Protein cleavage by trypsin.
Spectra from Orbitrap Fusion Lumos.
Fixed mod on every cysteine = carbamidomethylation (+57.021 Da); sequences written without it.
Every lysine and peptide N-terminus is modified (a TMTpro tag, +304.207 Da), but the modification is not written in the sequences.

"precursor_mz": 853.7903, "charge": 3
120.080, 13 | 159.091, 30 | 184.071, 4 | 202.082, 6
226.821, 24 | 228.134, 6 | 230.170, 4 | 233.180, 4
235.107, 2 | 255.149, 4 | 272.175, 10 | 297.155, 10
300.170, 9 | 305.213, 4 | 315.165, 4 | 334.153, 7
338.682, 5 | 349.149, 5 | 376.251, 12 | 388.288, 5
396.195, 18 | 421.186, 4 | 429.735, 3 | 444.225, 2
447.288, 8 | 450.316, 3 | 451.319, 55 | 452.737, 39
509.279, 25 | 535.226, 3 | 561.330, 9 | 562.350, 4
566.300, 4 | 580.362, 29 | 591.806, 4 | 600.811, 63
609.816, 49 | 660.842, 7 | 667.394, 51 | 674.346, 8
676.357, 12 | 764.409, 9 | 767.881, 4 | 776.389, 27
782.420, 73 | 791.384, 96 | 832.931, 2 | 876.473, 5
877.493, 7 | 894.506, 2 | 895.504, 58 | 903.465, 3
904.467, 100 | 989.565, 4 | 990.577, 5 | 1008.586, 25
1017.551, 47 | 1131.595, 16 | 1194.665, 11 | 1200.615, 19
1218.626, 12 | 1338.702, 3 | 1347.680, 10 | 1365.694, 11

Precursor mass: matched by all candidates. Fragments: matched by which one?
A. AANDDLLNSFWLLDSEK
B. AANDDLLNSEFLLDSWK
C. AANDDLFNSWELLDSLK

Best fit: A
The counts of b and y ions that match are 17 for A, 11 for B and 7 for C.

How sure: 99%
Peak identities: 904.467 is b6, 791.384 is b5, 782.420 is y4, 895.504 is y5, 451.319 is y1, 667.394 is y3, 1017.551 is b7, 159.091 is imm(W), 580.362 is y2, 1008.586 is y6, 1200.615 is b9-H2O, 1131.595 is b8, 120.080 is imm(F), 1218.626 is b9, 376.251 is b1, 676.357 is b4, 1365.694 is b10, 1194.665 is y7, 297.155 is int. LNS-H2O, 272.175 is int. WL-CO, 1347.680 is b10-H2O, 764.409 is y4-H2O, 561.330 is b3, 300.170 is int. WL, 447.288 is b2, 334.153 is int. FW, 877.493 is y5-H2O, 228.134 is int. LN, 202.082 is int. NS, 349.149 is int. NSF, 990.577 is y6-H2O, 876.473 is y12-NH3++, 562.350 is y2-H2O, 184.071 is int. NS-H2O, 315.165 is int. LNS, 421.186 is int. SFW, 305.213 is tag ion, 535.226 is int. NSFW, 235.107 is int. SF